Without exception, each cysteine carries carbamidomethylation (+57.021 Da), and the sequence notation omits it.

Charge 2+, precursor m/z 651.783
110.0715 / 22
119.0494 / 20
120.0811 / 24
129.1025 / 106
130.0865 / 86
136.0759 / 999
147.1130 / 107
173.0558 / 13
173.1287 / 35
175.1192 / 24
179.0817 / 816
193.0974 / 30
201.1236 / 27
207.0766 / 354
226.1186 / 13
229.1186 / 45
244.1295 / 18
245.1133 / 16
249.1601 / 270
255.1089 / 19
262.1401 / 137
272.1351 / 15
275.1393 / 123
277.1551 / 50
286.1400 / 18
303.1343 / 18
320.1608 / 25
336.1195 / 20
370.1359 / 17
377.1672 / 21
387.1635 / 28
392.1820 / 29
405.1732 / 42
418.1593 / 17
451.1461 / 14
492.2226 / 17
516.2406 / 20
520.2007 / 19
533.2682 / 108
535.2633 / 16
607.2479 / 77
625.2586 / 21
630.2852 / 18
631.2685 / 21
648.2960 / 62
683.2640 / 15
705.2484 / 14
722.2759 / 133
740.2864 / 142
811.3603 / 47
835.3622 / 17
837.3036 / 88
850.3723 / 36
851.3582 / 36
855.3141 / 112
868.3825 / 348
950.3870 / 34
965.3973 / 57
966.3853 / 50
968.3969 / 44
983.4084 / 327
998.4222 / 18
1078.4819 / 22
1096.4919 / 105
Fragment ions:
129.1025 y1-H2O
130.0865 y1-NH3
136.0759 Y immonium
147.1130 y1
173.0558 int. DG
179.0817 a1
201.1236 int. LD-CO
207.0766 b1
229.1186 int. LD
244.1295 y2-H2O
245.1133 y2-NH3
262.1401 y2
272.1351 int. DR
286.1400 int. LDG
320.1608 b2
336.1195 int. DGY
377.1672 y3
387.1635 int. DRD
451.1461 int. DGYD
492.2226 int. GYDR
516.2406 y4-NH3
533.2682 y4
630.2852 y5-H2O
631.2685 y5-NH3
648.2960 y5
811.3603 y6
850.3723 y7-H2O
851.3582 y7-NH3
868.3825 y7
965.3973 y8-H2O
966.3853 y8-NH3
983.4084 y8
1078.4819 y9-H2O
1096.4919 y9
Best match: (+43.01)-YLDGYDRDDK (prob. 99%)
Mods: carbamylation on the N-terminus
Chemical formula: C55H79N15O22
Theoretical neutral mass: 1301.5524 Da
Matched intensity: 73%
Cleavages seen: 9 of 9
Source protein: Acidic leucine-rich nuclear phosphoprotein 32 family member A (ANP32A, P39687)
Protein positions: 144-153
Species: Homo sapiens
Order not fixed by the main ion series: none

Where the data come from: Sample origin: Homo sapiens. The sample: clinical group: histologically normal; time: adult; material: monocytes; extract: basic reversed-phase peptide fractionation; method: basic reversed-phase fractionation, LTQ Orbitrap Velos; fraction: 12. The spectra were recorded with HCD fragmentation.